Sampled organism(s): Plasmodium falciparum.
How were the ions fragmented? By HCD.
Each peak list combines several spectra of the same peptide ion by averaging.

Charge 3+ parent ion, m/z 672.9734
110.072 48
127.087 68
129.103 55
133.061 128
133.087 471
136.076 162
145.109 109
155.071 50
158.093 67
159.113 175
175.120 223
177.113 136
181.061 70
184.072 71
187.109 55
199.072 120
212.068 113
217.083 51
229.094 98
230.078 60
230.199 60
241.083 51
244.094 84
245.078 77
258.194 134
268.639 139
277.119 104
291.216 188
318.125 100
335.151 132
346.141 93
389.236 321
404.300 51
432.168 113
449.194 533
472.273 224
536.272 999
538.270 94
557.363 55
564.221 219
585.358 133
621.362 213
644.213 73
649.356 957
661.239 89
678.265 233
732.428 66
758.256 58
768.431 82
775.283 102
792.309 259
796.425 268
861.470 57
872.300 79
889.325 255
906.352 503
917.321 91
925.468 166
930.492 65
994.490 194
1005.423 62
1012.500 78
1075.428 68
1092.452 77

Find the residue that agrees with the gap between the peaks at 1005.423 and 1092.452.
The interval measures 87.029 and matches serine (S), residue mass 87.032.

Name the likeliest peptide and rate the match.
[+144.1021]-LMM[+15.9949]LFESVNNNDNC[+57.0215]R
P(correct): 0.95

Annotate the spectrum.
y1: 175.12
y2: 335.15
y3: 449.19
y4: 564.22
y5: 678.27
y6: 792.31
y7: 906.35
y8: 1005.42
y9: 1092.45
b1: 258.19
b2: 389.24
b3: 536.27
b4: 649.36
b5: 796.43
b6: 925.47
b7: 1012.50
y1-NH3: 158.09
y2-NH3: 318.13
y3-NH3: 432.17
y5-NH3: 661.24
y6-NH3: 775.28
y7-NH3: 889.33
y9-NH3: 1075.43
b3-CH4SO: 472.27
b4-CH4SO: 585.36
b5-CH4SO: 732.43
b6-CH4SO: 861.47
b7-H2O: 994.49
a1: 230.20
a4: 621.36
a5: 768.43
SV-CO internal: 159.11
SV internal: 187.11
ES-H2O internal: 199.07
ES internal: 217.08
NN internal: 229.09
ND internal: 230.08
FE internal: 277.12
intact tag: 145.11